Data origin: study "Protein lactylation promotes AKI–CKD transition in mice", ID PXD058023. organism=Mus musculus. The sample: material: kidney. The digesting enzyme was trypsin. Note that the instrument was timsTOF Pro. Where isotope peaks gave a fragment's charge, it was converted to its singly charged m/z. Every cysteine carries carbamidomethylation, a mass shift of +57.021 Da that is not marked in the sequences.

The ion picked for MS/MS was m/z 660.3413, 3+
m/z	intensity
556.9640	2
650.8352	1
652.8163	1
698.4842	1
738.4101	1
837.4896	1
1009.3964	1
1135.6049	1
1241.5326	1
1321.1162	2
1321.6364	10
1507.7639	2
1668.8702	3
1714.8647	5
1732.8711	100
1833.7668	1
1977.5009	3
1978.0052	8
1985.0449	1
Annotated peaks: 738.4101 y(5); 837.4896 y(6); 1507.7639 y(12); 1732.8711 y(14); 1668.8702 y(14)-64; 1714.8647 y(14)-18
Putative peptide: FVPQEM[Oxidation]GVHTVSVK[hydroxyisobutyryl]YR
Reliability: 0.35
Other contenders: none
Observed mass: 1978.002 Da